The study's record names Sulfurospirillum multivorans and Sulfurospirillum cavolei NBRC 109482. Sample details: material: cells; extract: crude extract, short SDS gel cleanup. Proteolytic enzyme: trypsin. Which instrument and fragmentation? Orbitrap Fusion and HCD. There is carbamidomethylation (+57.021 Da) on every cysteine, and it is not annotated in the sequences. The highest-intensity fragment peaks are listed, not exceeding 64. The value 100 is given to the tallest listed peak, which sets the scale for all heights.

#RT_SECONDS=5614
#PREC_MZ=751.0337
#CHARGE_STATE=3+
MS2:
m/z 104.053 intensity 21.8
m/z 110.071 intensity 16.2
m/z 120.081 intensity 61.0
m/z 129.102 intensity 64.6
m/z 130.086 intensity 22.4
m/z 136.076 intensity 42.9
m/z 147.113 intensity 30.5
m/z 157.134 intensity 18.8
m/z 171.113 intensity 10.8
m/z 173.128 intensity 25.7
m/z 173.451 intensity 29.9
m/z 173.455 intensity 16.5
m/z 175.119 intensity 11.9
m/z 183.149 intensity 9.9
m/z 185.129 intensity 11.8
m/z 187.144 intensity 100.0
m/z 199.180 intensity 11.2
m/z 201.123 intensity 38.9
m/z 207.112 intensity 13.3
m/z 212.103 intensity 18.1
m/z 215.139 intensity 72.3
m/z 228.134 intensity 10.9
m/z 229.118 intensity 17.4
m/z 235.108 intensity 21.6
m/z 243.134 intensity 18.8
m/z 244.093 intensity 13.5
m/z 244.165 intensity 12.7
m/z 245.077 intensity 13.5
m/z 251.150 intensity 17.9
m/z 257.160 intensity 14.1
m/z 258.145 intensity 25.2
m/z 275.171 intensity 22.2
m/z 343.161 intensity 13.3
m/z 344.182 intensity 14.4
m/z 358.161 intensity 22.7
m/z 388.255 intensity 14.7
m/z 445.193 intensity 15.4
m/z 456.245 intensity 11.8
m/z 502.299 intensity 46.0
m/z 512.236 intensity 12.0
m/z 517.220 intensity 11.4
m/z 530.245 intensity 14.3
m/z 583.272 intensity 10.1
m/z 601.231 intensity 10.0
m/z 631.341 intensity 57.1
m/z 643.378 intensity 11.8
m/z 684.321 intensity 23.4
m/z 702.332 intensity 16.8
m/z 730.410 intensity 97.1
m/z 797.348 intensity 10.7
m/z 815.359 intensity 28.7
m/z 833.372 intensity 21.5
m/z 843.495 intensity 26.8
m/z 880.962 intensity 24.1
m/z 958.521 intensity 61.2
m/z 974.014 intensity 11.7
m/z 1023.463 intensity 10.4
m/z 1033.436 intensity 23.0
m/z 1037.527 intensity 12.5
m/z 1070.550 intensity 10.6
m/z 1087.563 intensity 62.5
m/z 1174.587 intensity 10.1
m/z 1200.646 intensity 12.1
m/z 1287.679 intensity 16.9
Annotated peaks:
* 147.113 = y1 +K
* 275.171 = y2 +Q
* 388.255 = y3 +I
* 502.299 = y4 +N
* 631.341 = y5 +E
* 730.410 = y6 +V
* 843.495 = y7 +I
* 958.521 = y8 +D
* 1087.563 = y9 +E
* 1200.646 = y10 +I
* 1287.679 = y11 +S
* 215.139 = b2 +TL
* 344.182 = b3 +E
* 530.245 = b5 +AD
* 702.332 = b7 +AT
* 833.372 = b8 +M
* 129.102 = y1-18
* 130.086 = y1-17
* 257.160 = y2-18
* 258.145 = y2-17
* 512.236 = b5-18
* 583.272 = b6-18
* 684.321 = b7-18
* 815.359 = b8-18
* 1033.436 = b10-18
* 187.144 = a2
* 173.128 = int. SI-28
* 201.123 = int. SI
* 228.134 = int. NI
* 229.118 = int. DI
* 243.134 = int. LE
* 244.093 = int. EN
* 245.077 = int. ED
* 343.161 = int. VEN
* 358.161 = int. IED
* 445.193 = int. SIED
* 456.245 = int. IVEN
* 104.053 = immonium M
Call: TLEADATMMSIEDIVENIQK, 99%
PTMs: none; Elemental formula: C94H159N23O36S2; Theoretical neutral mass: 2250.0760 Da; Cleavages seen: 16 of 19; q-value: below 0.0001; Protein match: ATP binding protein (SMUL_2548, A0AA86AMX1); Order not shown by the fragments: T1-L2, A4-D5, A6-T7